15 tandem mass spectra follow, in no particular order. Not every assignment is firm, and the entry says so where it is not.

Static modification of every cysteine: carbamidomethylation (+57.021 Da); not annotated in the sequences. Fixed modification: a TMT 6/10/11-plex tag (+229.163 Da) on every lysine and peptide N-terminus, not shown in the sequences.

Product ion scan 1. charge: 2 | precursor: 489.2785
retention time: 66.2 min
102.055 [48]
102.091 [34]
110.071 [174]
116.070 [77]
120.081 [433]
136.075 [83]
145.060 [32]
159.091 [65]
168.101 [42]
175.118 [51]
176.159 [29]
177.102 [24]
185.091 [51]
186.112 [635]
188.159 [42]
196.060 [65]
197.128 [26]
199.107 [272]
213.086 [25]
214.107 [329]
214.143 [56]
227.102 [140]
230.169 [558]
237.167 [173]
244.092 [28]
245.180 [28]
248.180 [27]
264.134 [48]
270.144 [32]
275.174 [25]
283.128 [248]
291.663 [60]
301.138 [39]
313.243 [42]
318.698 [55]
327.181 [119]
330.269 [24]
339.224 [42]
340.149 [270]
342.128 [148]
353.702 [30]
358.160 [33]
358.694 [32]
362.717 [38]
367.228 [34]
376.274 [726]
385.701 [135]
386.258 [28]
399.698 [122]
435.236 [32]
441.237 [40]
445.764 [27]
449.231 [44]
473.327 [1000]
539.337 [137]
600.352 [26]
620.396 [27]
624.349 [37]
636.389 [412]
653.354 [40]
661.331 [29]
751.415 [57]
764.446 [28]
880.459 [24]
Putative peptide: unassigned

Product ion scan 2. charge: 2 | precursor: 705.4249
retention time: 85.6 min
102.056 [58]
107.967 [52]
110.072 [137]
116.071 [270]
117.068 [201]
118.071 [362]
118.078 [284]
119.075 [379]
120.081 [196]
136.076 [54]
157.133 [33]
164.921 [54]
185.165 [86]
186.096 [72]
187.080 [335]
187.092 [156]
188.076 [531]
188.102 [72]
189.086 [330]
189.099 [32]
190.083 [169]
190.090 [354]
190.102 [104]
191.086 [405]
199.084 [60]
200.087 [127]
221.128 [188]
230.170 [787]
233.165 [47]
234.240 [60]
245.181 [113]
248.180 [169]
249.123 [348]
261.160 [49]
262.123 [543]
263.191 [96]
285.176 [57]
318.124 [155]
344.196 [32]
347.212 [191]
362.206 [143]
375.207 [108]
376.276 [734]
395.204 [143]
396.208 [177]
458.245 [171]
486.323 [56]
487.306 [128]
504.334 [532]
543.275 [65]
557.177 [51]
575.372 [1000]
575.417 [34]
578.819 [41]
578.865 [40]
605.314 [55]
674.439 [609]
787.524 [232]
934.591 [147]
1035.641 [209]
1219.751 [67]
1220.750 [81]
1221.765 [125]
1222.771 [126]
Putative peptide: none found

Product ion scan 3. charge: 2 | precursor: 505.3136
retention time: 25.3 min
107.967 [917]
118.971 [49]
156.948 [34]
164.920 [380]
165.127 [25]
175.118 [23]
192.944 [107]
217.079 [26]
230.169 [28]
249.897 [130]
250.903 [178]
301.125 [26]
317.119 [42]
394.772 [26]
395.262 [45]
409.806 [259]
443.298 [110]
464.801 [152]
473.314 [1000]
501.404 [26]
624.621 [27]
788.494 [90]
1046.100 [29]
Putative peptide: unidentified

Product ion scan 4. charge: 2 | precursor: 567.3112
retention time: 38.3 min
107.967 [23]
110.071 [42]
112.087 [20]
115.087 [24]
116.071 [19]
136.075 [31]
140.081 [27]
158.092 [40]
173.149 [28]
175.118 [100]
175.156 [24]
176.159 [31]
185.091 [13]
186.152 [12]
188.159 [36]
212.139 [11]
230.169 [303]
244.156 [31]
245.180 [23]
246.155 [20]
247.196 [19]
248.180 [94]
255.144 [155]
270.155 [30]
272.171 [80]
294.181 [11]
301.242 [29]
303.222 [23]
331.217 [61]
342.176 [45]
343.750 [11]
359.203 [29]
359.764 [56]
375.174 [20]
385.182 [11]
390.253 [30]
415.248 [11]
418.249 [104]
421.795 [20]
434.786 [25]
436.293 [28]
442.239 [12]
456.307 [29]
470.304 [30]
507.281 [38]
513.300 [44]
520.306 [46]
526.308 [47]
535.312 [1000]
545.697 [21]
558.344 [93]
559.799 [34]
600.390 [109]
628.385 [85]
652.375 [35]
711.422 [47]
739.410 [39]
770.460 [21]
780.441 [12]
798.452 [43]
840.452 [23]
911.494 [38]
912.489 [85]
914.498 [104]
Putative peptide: TSPIM[Oxidation]SPR
Estimated probability: 0.85
Not ruled out: none in contention
Modifications: oxidation on M5 | Backbone bonds with an ion: 6 of 7 | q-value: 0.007 | Species: Mus musculus
Peak annotations: 112.087 -> imm(R-NH3), 158.092 -> y1-NH3, 175.118 -> y1, 230.169 -> cleaved tag, 255.144 -> y2-NH3, 272.171 -> y2, 303.222 -> a1, 331.217 -> b1, 342.176 -> y3-NH3, 359.203 -> y3, 390.253 -> a2, 418.249 -> b2, 442.239 -> y4-CH4SO, 535.312 -> p-CH4SO²⁺, 600.390 -> a4, 628.385 -> b4, 652.375 -> y6-CH4SO, 711.422 -> b5-CH4SO, 739.410 -> y7-CH4SO, 798.452 -> b6-CH4SO

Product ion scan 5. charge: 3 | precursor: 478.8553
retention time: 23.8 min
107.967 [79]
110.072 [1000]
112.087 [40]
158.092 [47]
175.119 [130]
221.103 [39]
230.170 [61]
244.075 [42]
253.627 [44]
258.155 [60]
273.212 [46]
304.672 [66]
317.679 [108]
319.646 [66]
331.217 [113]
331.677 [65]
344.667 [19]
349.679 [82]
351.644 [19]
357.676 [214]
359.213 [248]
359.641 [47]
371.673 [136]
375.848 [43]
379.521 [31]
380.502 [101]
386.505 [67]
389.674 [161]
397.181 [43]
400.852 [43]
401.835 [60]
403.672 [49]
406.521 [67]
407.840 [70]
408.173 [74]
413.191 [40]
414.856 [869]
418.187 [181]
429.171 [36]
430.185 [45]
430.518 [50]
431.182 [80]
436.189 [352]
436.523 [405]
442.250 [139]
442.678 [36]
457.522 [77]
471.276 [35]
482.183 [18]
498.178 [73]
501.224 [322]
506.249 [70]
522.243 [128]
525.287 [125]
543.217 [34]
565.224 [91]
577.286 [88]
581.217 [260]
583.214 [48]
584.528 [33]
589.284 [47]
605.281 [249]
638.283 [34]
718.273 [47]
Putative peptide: unknown

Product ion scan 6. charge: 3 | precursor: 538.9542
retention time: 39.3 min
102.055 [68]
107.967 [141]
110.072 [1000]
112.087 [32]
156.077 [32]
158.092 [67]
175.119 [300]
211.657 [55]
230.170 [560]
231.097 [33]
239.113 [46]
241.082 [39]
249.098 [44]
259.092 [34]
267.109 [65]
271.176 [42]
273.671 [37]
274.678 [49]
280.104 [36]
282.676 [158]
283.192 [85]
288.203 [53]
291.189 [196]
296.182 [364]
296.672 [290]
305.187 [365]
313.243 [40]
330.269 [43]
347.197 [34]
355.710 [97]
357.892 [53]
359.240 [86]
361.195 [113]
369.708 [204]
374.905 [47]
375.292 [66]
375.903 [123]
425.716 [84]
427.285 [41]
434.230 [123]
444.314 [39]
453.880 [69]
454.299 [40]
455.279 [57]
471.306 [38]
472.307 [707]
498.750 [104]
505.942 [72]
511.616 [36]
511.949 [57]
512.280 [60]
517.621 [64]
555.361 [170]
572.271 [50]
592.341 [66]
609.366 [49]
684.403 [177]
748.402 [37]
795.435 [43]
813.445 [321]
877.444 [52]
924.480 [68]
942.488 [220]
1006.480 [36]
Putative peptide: unassigned

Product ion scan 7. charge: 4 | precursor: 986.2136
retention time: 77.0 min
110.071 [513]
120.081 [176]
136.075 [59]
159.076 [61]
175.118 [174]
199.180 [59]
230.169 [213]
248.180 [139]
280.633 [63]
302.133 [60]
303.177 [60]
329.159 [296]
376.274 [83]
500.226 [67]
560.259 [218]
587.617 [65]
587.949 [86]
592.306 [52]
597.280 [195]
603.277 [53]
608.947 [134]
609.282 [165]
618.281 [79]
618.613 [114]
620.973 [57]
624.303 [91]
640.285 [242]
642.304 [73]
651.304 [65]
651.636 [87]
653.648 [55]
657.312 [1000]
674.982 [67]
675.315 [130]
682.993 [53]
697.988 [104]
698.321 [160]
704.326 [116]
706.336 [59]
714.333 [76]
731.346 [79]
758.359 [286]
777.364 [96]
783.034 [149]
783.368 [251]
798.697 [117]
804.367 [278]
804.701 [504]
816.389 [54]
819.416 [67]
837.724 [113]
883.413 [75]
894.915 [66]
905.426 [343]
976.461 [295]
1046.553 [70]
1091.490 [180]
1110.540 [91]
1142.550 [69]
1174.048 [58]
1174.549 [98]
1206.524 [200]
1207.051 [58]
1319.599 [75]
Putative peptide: no reliable match

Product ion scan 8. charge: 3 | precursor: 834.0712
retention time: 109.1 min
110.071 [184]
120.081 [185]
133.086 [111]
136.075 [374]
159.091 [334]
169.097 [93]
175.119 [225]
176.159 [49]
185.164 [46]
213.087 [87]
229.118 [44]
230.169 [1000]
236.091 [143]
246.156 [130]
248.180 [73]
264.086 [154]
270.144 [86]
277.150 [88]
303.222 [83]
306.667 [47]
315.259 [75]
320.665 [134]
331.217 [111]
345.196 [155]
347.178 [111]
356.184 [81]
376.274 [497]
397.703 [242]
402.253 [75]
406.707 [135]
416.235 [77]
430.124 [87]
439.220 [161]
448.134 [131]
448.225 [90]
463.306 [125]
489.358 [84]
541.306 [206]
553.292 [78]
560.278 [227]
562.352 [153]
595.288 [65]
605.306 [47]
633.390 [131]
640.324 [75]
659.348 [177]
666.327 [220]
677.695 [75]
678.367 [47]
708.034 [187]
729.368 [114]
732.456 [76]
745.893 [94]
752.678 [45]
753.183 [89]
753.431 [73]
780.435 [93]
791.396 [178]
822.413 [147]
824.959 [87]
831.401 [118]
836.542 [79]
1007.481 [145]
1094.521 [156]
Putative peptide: unidentified

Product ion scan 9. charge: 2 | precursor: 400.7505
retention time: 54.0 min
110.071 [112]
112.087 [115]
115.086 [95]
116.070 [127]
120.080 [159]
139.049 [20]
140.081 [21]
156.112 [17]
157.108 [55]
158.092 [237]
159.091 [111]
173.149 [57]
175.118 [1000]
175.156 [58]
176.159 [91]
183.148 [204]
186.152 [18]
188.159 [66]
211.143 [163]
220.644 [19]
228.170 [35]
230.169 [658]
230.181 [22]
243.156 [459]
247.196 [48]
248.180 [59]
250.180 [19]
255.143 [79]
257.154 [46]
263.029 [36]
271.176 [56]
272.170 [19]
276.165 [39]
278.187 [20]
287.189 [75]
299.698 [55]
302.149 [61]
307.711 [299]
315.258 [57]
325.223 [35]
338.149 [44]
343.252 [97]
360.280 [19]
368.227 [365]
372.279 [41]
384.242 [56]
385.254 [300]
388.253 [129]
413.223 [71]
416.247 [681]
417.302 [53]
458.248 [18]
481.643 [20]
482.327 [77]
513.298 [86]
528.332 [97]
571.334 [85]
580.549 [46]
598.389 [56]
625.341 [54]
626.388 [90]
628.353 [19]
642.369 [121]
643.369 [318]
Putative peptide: no confident match

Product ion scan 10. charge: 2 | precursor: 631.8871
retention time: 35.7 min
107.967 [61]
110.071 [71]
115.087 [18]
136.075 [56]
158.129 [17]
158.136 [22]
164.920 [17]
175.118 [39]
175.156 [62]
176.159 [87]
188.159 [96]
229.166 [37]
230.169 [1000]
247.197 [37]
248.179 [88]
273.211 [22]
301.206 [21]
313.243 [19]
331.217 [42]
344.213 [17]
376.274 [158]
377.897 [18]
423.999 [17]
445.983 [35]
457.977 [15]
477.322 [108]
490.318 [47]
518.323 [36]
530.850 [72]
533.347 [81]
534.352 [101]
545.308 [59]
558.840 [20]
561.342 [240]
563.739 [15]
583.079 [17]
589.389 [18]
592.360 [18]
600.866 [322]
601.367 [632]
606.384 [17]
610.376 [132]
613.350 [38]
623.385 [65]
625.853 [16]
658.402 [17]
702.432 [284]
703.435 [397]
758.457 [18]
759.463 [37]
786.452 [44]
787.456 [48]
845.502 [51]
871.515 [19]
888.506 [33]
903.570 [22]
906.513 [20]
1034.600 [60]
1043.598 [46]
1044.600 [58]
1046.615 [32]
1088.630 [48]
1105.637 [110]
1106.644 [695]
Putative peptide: unknown

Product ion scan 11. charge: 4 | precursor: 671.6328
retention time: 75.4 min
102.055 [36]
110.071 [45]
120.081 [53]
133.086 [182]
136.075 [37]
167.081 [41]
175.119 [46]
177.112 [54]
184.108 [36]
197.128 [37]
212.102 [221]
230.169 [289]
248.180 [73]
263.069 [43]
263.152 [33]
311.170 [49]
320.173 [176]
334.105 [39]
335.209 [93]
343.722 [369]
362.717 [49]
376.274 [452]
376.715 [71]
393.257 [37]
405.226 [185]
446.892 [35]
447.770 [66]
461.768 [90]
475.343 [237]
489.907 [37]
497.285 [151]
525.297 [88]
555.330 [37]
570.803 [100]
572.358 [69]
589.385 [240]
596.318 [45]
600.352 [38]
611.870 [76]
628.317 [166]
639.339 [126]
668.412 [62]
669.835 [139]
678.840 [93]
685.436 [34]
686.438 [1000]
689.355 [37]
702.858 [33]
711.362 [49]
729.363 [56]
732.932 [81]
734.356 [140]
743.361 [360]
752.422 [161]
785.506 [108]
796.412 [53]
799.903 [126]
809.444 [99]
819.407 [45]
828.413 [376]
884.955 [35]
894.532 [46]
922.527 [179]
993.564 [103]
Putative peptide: no reliable match

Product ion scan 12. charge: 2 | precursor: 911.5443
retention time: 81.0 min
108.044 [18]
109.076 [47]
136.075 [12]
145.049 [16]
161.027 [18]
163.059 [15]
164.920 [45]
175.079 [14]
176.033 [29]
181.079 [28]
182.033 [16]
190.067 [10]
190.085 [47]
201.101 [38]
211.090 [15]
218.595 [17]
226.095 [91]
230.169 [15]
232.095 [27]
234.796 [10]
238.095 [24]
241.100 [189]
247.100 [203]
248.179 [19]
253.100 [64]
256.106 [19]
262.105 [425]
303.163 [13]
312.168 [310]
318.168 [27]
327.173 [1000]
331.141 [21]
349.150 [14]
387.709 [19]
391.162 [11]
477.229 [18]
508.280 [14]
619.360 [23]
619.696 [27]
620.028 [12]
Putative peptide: no reliable match

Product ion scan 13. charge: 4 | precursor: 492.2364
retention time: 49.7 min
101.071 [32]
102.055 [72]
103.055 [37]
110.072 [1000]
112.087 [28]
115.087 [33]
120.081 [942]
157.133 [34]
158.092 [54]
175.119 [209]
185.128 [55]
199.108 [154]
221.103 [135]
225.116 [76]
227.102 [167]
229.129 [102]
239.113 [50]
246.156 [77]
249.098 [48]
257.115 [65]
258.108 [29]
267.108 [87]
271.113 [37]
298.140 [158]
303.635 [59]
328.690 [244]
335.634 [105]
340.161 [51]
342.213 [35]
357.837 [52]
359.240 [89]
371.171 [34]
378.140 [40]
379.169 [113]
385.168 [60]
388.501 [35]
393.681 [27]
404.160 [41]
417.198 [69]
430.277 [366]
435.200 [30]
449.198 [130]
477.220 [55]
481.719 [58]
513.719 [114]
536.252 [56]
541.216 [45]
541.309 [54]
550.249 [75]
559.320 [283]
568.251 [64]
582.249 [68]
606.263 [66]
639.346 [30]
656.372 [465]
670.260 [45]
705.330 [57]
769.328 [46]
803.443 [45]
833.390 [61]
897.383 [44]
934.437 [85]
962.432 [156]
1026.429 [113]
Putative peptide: no peptide assigned

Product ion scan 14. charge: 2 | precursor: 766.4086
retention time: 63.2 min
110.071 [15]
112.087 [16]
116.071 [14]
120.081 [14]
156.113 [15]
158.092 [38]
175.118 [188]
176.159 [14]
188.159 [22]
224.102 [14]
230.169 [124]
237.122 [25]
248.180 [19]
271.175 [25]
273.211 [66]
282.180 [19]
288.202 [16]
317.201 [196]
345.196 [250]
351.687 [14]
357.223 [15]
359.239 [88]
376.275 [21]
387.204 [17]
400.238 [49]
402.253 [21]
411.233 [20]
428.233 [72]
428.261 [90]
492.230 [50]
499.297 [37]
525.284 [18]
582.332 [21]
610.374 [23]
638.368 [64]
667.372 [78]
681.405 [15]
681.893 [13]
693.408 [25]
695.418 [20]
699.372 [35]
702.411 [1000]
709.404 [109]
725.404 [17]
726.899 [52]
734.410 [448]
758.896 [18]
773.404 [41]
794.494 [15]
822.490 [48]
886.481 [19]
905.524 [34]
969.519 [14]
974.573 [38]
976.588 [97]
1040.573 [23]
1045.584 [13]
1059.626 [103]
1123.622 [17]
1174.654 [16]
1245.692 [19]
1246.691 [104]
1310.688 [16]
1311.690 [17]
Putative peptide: no reliable match

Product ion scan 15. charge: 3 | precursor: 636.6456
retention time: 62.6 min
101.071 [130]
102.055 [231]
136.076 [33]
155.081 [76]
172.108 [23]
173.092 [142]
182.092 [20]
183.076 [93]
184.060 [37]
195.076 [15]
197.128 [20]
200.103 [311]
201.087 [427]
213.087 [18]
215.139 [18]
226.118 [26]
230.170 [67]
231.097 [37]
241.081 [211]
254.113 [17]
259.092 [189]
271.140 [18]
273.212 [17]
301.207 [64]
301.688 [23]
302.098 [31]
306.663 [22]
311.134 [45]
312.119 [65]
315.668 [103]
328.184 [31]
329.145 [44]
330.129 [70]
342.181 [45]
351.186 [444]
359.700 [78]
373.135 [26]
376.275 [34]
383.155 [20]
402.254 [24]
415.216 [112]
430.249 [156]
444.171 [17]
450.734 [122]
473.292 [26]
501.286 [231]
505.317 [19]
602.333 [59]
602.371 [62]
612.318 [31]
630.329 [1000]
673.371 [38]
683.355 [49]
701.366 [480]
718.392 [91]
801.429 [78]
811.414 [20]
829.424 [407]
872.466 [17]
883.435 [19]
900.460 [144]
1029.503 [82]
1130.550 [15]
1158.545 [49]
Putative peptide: unassigned

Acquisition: organism=Mus musculus. Affinity purification of biotin-tagged PI3K p110δ from primary mouse CD4+ T cells, compared with control purifications from BirA-only mice, identifies the p110δ interactome. Purifications from unstimulated and TCR-stimulated cells were compared, and the interactome of naïve CD4+ T cells was compared with that of IL-2-expanded T cell blasts. Three independent experiments were TMT10plex-labelled and pooled. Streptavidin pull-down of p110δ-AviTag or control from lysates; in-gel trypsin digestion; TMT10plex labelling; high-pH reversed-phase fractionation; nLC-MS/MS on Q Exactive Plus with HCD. The sample: material: CD4+ T cell blasts; extract: streptavidin affinity purification; mixed: p110δ-AviTag vs control pull-down, unstimulated vs TCR-stimulated. Proteins were proteolysed with trypsin. Spectra from Q Exactive Plus, fragmentation method HCD.